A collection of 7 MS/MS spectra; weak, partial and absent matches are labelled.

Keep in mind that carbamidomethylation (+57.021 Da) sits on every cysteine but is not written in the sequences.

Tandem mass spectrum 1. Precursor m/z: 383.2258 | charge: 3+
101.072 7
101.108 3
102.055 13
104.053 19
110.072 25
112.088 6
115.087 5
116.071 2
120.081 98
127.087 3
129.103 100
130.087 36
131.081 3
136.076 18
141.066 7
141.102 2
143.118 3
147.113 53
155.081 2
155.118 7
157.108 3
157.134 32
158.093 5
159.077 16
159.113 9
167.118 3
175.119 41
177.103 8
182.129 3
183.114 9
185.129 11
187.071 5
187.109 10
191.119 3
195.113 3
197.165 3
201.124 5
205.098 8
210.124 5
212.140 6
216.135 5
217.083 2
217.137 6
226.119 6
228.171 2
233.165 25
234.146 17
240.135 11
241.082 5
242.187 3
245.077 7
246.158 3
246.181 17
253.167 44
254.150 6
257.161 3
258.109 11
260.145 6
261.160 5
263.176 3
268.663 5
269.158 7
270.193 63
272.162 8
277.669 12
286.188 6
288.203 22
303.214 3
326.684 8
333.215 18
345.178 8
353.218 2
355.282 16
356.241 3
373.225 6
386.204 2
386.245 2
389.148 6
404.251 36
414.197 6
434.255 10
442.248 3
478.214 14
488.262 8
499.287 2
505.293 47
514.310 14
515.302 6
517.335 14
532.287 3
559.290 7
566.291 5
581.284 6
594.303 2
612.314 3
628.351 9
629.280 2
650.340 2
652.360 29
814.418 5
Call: LKQEMIASVK as its M+1 isotope 0.99
PTMs: none
Monoisotopic mass: 1145.6478 Da
Matched peaks:
147.113: y1
246.181: y2
333.215: y3
404.251: y4
517.335: y5
242.187: b2
499.287: b4
129.103: y1-H2O
130.087: y1-NH3
228.171: y2-H2O
386.245: y4-H2O
353.218: b3-NH3
612.314: b5-H2O
101.072: Q immonium
101.108: K immonium
102.055: E immonium
104.053: M immonium

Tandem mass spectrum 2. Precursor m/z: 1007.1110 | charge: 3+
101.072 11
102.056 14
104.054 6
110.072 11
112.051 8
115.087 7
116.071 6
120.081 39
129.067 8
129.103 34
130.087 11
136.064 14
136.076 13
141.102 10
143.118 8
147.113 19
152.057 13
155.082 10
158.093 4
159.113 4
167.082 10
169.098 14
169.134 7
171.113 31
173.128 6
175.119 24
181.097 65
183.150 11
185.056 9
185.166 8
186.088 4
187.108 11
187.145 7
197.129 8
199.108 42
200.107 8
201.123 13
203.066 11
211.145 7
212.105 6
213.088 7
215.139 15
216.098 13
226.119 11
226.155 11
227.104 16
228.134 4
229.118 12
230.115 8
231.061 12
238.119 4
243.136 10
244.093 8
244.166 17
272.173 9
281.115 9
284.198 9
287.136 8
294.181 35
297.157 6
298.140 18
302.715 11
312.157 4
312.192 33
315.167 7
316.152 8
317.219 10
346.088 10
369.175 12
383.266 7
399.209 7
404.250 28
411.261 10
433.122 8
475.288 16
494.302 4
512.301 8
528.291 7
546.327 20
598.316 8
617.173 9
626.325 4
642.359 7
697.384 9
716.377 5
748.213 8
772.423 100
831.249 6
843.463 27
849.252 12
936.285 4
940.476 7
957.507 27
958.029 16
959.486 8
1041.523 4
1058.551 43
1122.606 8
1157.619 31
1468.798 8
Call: DDDSDS(ph)MTSSSVELPTIVTNAPEAASGLK as its M+2 isotope 0.45 or DDDSDSMTSSS(ph)VELPTIVTNAPEAASGLK as its M+2 isotope 0.15 or DDDSDSMTS(ph)SSVELPTIVTNAPEAASGLK as its M+2 isotope 0.10 or DDDSDSMTSS(ph)SVELPTIVTNAPEAASGLK as its M+2 isotope 0.10
The fragments leave the site open.
Matched peaks (top candidate):
147.113: y1
317.219: y3
159.113: y3++
404.250: y4
475.288: y5
546.327: y6
772.423: y8
843.463: y9
957.507: y10
1058.551: y11
1157.619: y12
1468.798: y15
231.061: b2
346.088: b3
433.122: b4
129.103: y1-H2O
130.087: y1-NH3
940.476: y10-NH3
1041.523: y11-NH3
617.173: b6-H3PO4
748.213: b7-H3PO4
849.252: b8-H3PO4
936.285: b9-H3PO4
203.066: a2
212.105: int AAS-H2O
216.098: int ASG
230.115: int AAS
287.136: int TNA
294.181: int LPT-H2O
297.157: int VTN-H2O
298.140: int APE
312.192: int LPT
315.167: int VTN
316.152: int SVE
369.175: int APEA
411.261: int PTIV
102.056: E immonium
104.054: M immonium

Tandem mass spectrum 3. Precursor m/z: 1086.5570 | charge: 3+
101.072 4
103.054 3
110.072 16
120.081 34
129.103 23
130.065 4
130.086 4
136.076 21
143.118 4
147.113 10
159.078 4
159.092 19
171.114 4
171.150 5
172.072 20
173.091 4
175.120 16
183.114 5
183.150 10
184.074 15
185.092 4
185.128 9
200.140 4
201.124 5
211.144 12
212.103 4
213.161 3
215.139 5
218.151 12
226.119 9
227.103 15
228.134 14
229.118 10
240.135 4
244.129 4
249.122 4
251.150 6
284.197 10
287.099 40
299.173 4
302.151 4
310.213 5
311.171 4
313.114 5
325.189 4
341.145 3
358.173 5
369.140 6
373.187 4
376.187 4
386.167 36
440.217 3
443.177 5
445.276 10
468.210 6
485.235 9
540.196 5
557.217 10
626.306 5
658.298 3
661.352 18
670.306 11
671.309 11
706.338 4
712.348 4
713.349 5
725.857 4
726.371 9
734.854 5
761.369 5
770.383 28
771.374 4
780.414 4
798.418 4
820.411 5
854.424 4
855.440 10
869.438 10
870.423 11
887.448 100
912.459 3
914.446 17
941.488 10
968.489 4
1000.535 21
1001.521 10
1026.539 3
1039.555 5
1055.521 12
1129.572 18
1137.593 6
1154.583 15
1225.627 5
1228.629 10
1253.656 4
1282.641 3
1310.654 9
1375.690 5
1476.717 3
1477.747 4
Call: NGDVVWSRPEGLTGAVAATFVEIPESENLAK as its M+1 isotope 0.99
PTMs: none
Monoisotopic mass: 3255.6412 Da
Matched peaks:
147.113: y1
218.151: y2
445.276: y4
661.352: y6
887.448: y8
1000.535: y9
1129.572: y10
1228.629: y11
1375.690: y12
172.072: b2
287.099: b3
386.167: b4
485.235: b5
671.309: b6
914.446: b8
1310.654: b12
734.854: b14++
770.383: b15++
855.440: b17++
941.488: b19++
129.103: y1-H2O
130.086: y1-NH3
200.140: y2-H2O
201.124: y2-NH3
869.438: y8-H2O
870.423: y8-NH3
369.140: b4-NH3
468.210: b5-NH3
725.857: b14-H2O++
761.369: b15-H2O++
1225.627: b24-NH3++
358.173: a4
143.118: int GL-CO
159.078: int TG
171.114: int GL
173.091: int AT
183.150: int IP-CO
185.128: int LA
211.144: int IP
215.139: int LT
226.119: int AAT-H2O
227.103: int PE
228.134: int NL
229.118: int VE
244.129: int AAT
249.122: int TF
299.173: int NLA
373.187: int VWS
376.187: int FVE
443.177: int PESE
557.217: int PESEN
670.306: int PESENL
120.081: F immonium
159.092: W immonium

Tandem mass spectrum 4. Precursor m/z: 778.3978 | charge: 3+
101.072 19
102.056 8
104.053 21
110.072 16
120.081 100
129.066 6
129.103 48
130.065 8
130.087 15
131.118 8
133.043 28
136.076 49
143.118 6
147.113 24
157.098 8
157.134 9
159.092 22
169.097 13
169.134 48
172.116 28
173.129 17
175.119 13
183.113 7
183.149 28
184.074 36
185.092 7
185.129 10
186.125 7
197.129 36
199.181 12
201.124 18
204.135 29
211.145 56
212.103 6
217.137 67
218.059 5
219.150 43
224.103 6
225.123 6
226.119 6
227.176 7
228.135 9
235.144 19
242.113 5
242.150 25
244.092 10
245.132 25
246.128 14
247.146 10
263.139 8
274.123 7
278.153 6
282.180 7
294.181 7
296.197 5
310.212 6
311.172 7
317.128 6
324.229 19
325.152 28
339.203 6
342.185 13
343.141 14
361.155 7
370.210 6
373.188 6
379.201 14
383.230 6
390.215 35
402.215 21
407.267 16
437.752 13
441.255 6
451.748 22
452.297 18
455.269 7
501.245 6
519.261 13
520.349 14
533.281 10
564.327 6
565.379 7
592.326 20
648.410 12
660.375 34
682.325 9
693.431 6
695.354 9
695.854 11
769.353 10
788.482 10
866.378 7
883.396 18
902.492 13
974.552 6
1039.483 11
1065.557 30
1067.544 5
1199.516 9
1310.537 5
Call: MLPVPLIQLQCGVNSYEWGK as its M+1 isotope 0.85 or MLPVPLIQ(deam)LQCGVNSYEWGK 0.05 or MLPVPLIQLQ(deam)CGVNSYEWGK 0.05
Deamidation and a 13C precursor both add about 1 Da.
PTMs: only the fixed ones
Monoisotopic mass: 2331.1755 Da
Matched peaks (top candidate):
147.113: y1
204.135: y2
390.215: y3
519.261: y4
682.325: y5
769.353: y6
883.396: y7
1039.483: y9
1199.516: y10
245.132: b2
342.185: b3
441.255: b4
129.103: y1-H2O
130.087: y1-NH3
186.125: y2-H2O
373.188: y3-NH3
501.245: y4-H2O
866.378: y7-NH3
1310.537: y11-NH3
217.137: a2
294.181: int PVP
310.212: int LPV
317.128: int CGV
324.229: int PLI
370.210: int QLQ
407.267: int LPVP
520.349: int PVPLI
648.410: int PVPLIQ
693.431: int PLIQLQ
101.072: Q immonium
102.056: E immonium
104.053: M immonium
133.043: C(cam) immonium
136.076: Y immonium
159.092: W immonium

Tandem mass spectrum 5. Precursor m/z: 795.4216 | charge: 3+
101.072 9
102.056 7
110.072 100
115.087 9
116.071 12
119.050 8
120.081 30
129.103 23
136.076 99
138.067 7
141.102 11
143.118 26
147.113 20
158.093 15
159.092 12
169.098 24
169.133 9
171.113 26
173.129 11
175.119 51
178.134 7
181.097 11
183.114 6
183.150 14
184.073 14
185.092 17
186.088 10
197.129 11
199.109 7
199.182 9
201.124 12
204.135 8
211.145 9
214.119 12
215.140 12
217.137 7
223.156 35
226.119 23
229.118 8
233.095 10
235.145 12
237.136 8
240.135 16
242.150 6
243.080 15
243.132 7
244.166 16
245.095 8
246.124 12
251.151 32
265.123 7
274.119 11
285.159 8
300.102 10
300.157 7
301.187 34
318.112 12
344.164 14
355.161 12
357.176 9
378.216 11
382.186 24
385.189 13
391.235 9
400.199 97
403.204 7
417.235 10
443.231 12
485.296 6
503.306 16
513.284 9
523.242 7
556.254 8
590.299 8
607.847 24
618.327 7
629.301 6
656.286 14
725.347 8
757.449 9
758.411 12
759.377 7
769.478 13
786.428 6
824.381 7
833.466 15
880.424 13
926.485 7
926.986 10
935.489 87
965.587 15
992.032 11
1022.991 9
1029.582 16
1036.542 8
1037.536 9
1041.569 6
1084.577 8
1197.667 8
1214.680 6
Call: YVHLPQESVDIQLLEDATRR as its M+2 isotope 0.90
PTMs: none
Monoisotopic mass: 2381.2339 Da
Matched peaks:
175.119: y1
503.306: y4
618.327: y5
1214.680: y10
607.847: y10++
758.411: y13++
935.489: y16++
992.032: y17++
400.199: b3
513.284: b4
158.093: y1-NH3
485.296: y4-H2O
1084.577: y9-NH3
1197.667: y10-NH3
926.485: y16-H2O++
382.186: b3-H2O
235.145: a2
355.161: int PQE
357.176: int DIQ
656.286: int PQESVD
101.072: Q immonium
102.056: E immonium
110.072: H immonium
136.076: Y immonium
926.986: y16-H2O++ 13C

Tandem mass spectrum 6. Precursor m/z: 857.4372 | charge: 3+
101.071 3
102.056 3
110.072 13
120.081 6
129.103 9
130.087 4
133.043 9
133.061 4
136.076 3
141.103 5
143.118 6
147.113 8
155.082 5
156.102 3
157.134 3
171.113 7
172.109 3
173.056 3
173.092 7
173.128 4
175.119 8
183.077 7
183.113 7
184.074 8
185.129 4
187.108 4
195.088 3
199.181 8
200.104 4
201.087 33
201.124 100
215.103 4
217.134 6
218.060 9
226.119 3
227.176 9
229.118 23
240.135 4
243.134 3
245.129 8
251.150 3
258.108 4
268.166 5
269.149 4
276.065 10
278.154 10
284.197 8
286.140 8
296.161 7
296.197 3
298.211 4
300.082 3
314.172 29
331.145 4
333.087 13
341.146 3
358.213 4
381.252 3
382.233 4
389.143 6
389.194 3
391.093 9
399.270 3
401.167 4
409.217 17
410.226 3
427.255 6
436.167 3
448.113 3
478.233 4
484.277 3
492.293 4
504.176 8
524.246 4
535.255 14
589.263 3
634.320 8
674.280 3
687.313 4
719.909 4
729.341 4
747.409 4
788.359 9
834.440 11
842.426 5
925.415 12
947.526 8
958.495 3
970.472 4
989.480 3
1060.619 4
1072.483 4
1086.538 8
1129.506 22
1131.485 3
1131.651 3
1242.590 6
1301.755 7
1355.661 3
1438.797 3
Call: DLGDCGDVSVLHGLAILSLVGAEMK as its M+1 isotope 0.99
PTMs: only the fixed ones
Monoisotopic mass: 2568.2928 Da
Matched peaks:
147.113: y1
278.154: y2
478.233: y4
535.255: y5
634.320: y6
747.409: y7
834.440: y8
947.526: y9
1060.619: y10
1131.651: y11
1301.755: y13
1438.797: y14
719.909: y14++
229.118: b2
286.140: b3
401.167: b4
129.103: y1-H2O
130.087: y1-NH3
201.124: a2
258.108: int GAE
298.211: int LAI
333.087: int GDC
448.113: int DCGD
102.056: E immonium
110.072: H immonium
133.043: C(cam) immonium

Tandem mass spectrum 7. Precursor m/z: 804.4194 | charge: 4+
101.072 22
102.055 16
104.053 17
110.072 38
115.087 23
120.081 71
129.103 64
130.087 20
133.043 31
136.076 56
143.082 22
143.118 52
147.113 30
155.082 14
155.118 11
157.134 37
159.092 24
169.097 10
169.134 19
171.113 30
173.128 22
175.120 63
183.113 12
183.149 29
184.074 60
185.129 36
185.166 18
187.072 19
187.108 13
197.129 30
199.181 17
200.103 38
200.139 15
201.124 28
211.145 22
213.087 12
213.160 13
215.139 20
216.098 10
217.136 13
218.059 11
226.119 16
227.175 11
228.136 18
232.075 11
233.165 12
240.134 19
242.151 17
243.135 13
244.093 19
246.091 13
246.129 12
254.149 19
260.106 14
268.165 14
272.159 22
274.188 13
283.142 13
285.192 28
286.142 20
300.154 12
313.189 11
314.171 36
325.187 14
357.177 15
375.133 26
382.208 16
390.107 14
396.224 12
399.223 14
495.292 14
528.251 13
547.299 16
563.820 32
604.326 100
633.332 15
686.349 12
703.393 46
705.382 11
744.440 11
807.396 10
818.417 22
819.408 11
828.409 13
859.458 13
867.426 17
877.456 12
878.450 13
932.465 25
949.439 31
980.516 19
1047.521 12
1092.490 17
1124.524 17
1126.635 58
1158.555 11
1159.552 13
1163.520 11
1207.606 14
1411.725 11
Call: LAEIMQKPWENDKAVLAIACNDVGCLVR as its M+1 isotope 0.80 or LAEIMQKPWEN(deam)DKAVLAIACNDVGCLVR 0.05
Deamidation and a 13C precursor both add about 1 Da.
Matched peaks (top candidate):
175.120: y1
274.188: y2
547.299: y4
604.326: y5
703.393: y6
818.417: y7
932.465: y8
1092.490: y9
1163.520: y10
185.129: b2
314.171: b3
686.349: b6
877.456: b15++
807.396: y15-NH3++
819.408: b14-NH3++
157.134: a2
390.107: int CND
101.072: Q immonium
102.055: E immonium
104.053: M immonium
133.043: C(cam) immonium
159.092: W immonium

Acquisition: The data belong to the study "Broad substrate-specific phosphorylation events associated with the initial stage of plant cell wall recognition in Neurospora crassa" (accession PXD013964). The sample derives from Neurospora crassa. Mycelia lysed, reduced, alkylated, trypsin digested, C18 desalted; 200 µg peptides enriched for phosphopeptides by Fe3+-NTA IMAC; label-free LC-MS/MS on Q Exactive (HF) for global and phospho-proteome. The proteins underwent trypsin digestion.